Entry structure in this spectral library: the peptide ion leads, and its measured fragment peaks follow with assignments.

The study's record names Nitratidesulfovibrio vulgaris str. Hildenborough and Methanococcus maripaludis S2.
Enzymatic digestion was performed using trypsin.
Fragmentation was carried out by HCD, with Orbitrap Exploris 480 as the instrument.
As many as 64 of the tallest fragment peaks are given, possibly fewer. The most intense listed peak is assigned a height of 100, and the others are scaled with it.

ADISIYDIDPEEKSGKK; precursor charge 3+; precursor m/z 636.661
mass=129.102, height=74 "y1-H2O"
mass=130.087, height=14 "y1-NH3"
mass=136.076, height=42 "Y immonium"
mass=141.066, height=15
mass=143.118, height=11
mass=147.113, height=32 "y1"
mass=159.077, height=16 "a2"
mass=173.129, height=43
mass=185.165, height=11
mass=187.072, height=26 "b2"
mass=199.181, height=27
mass=201.124, height=59
mass=226.119, height=17
mass=227.176, height=11
mass=229.118, height=12
mass=244.130, height=18
mass=249.160, height=9
mass=251.103, height=9
mass=279.098, height=28
mass=300.156, height=19 "b3"
mass=369.177, height=43 "b4-H2O"
mass=387.189, height=19 "b4"
mass=392.182, height=16 "internal-IYD"
mass=419.261, height=10 "y4"
mass=451.752, height=30 "y8 2+"
mass=452.253, height=32 "y8 2+ 13C"
mass=479.212, height=15 "internal-SIYD"
mass=507.209, height=27 "internal-YDID"
mass=509.267, height=9 "y9 2+"
mass=523.812, height=12
mass=547.363, height=10 "y5"
mass=565.809, height=14 "y10 2+"
mass=566.309, height=17 "y10 2+ 13C"
mass=580.364, height=9
mass=592.317, height=11
mass=623.324, height=15 "y11 2+"
mass=623.823, height=24
mass=627.819, height=11
mass=628.312, height=13
mass=676.404, height=12 "y6"
mass=704.852, height=34 "y12 2+"
mass=705.355, height=89
mass=756.388, height=17
mass=761.391, height=11 "y13 2+"
mass=761.893, height=27
mass=781.404, height=13
mass=804.912, height=19 "y14 2+"
mass=805.415, height=76
mass=847.930, height=9
mass=848.435, height=21
mass=861.959, height=14
mass=884.489, height=9 "y8-H2O"
mass=902.496, height=100 "y8"
mass=928.482, height=19
mass=1017.520, height=39 "y9"
mass=1018.528, height=40 "y9 13C"
mass=1029.528, height=29
mass=1045.613, height=18
mass=1046.610, height=33
mass=1130.604, height=11 "y10"
mass=1131.609, height=15 "y10 13C"
mass=1245.646, height=13 "y11"
mass=1246.634, height=21
mass=1409.704, height=16
Certainty: confident

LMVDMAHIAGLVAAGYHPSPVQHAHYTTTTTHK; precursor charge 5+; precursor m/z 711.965
mass=104.053, height=5 "M immonium"
mass=110.072, height=34 "H immonium"
mass=136.076, height=5 "Y immonium"
mass=147.113, height=4 "y1"
mass=169.134, height=60
mass=209.105, height=4
mass=217.138, height=73 "a2"
mass=245.133, height=30 "b2"
mass=284.173, height=5 "y2"
mass=346.145, height=5 "internal-MVD"
mass=526.248, height=4
mass=545.272, height=7 "y9 2+"
mass=554.241, height=10
mass=648.326, height=5 "y17 3+"
mass=667.326, height=10
mass=722.022, height=4
mass=724.629, height=7
mass=724.877, height=11
mass=725.125, height=9
mass=738.363, height=6
mass=742.626, height=5
mass=745.371, height=4 "y20 3+"
mass=753.882, height=6 "y13-H2O 2+"
mass=769.047, height=10 "y21 3+"
mass=775.148, height=6
mass=775.395, height=9
mass=775.647, height=7
mass=789.413, height=8 "y7"
mass=796.895, height=4
mass=798.369, height=5 "b7"
mass=802.073, height=6 "y22 3+"
mass=803.902, height=13
mass=804.151, height=28
mass=804.401, height=24
mass=811.410, height=7 "y14 2+"
mass=824.166, height=6
mass=824.417, height=11
mass=824.667, height=11
mass=828.669, height=53
mass=828.919, height=100
mass=829.169, height=85
mass=840.432, height=5
mass=855.427, height=4
mass=857.179, height=4
mass=857.425, height=5
mass=858.776, height=10 "y24 3+"
mass=861.431, height=20
mass=861.679, height=40
mass=861.930, height=38
mass=882.449, height=21 "y25 3+"
mass=894.452, height=6 "y16-H2O 2+"
mass=903.456, height=41 "y16 2+"
mass=908.475, height=6
mass=920.145, height=9 "y26 3+"
mass=952.478, height=9 "y8"
mass=965.829, height=5 "y27 3+"
mass=971.990, height=6 "y17 2+"
mass=1008.523, height=4
mass=1039.512, height=5 "b10"
mass=1082.037, height=6 "y19 2+"
mass=1082.526, height=6
mass=1089.537, height=8 "y9"
mass=1118.048, height=5
mass=1153.577, height=6
Certainty: confident

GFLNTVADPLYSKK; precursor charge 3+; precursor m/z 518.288
mass=120.081, height=54 "F immonium"
mass=129.102, height=59 "y1-H2O"
mass=130.087, height=9 "y1-NH3"
mass=136.076, height=8 "Y immonium"
mass=147.113, height=21 "y1"
mass=158.060, height=10
mass=159.092, height=47
mass=170.060, height=21
mass=173.129, height=55
mass=175.119, height=12
mass=177.103, height=80 "a2"
mass=183.149, height=7
mass=188.104, height=7
mass=199.181, height=11
mass=201.124, height=20
mass=205.098, height=25 "b2"
mass=216.098, height=12
mass=228.135, height=13
mass=270.161, height=20
mass=298.156, height=47
mass=311.172, height=8 "internal-LNT-H2O"
mass=315.180, height=11
mass=316.148, height=8
mass=329.182, height=9 "internal-LNT"
mass=344.196, height=9
mass=362.241, height=10 "y3"
mass=368.225, height=24 "y6 2+"
mass=393.251, height=11
mass=401.215, height=14
mass=433.256, height=40
mass=443.265, height=9
mass=446.223, height=16
mass=447.274, height=39
mass=475.237, height=8
mass=482.755, height=13
mass=495.288, height=26
mass=509.282, height=11
mass=525.304, height=21 "y4"
mass=571.324, height=13
mass=572.321, height=16
mass=574.305, height=8
mass=589.373, height=53
mass=591.832, height=7
mass=609.328, height=8 "y11-H2O 2+"
mass=609.827, height=9 "y11-NH3 2+"
mass=618.337, height=10 "y11 2+"
mass=638.386, height=7 "y5"
mass=640.373, height=18
mass=649.379, height=7
mass=702.398, height=7
mass=718.396, height=7
mass=719.395, height=21
mass=720.413, height=100
mass=735.440, height=63 "y6"
mass=766.466, height=7
mass=833.416, height=10
mass=834.421, height=40
mass=848.509, height=27
mass=850.475, height=20 "y7"
mass=860.509, height=8
mass=921.507, height=52 "y8"
mass=1020.573, height=17 "y9"
mass=1067.551, height=7
mass=1121.619, height=8 "y10"
Certainty: confident